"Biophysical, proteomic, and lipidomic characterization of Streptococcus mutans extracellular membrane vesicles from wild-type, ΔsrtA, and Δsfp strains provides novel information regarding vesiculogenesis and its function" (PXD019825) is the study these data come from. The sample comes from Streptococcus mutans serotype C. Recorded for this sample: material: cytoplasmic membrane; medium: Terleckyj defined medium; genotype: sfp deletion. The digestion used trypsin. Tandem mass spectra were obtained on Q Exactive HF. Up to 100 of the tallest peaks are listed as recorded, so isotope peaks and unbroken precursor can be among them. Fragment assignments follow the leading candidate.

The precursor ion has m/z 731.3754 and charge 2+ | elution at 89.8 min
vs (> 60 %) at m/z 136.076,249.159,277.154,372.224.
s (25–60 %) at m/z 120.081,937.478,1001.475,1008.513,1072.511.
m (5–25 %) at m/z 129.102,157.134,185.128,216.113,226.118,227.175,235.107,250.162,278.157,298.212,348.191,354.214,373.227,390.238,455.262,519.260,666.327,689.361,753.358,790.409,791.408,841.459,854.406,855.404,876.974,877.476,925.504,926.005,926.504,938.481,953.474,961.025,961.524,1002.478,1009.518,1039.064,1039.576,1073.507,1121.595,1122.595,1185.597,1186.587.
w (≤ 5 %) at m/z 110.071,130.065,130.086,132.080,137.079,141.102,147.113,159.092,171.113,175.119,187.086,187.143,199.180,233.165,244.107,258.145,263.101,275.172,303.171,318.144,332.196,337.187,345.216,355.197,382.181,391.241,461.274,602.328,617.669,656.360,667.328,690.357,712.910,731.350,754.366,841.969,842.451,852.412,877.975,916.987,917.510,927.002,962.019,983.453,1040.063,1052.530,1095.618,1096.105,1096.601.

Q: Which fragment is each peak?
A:
120.081  imm(F)
129.102  y1-H2O
130.086  y1-NH3
136.076  imm(Y)
137.079  imm(Y) isotope
147.113  y1
157.134  internal LA-CO
185.128  internal LA
199.180  internal LL-CO
226.118  internal PQ
227.175  internal LL
235.107  internal SF
249.159  a2
250.162  a2 isotope
258.145  y2-NH3
275.172  y2
277.154  b2
278.157  b2 isotope
298.212  internal LLA
332.196  internal LAF
354.214  y3-H2O
355.197  y3-NH3
372.224  y3
373.227  y3 isotope
390.238  b3
391.241  b3 isotope
455.262  y4-CH4SO
461.274  b4
519.260  y4
602.328  y5-CH4SO
666.327  y5
667.328  y5 isotope
689.361  y6-CH4SO
753.358  y6
754.366  y6 isotope
790.409  y7-CH4SO
791.408  y7-CH4SO isotope
854.406  y7
855.404  y7 isotope
937.478  y8-CH4SO
938.481  y8-CH4SO isotope
1001.475  y8
1002.478  y8 isotope
1008.513  y9-CH4SO
1009.518  y9-CH4SO isotope
1072.511  y9
1073.507  y9 isotope
1121.595  y10-CH4SO
1122.595  y10-CH4SO isotope
1185.597  y10

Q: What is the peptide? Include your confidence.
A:
1) YLLAFTSFM[Oxidation]PQK	99%

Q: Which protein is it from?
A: Peptide ABC transporter substrate-binding protein (IGS65_006550, A0AAX1K1D8), residues 183 to 194.

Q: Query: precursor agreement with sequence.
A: The calculated m/z equals 731.3760; accordingly, the error equals -0.8 ppm.

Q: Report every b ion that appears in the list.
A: b2, b3 and b4.

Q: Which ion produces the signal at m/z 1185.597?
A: At m/z 1185.597: y10, corresponding to the last 10 residues (LAFTSFMPQK), charge 1+.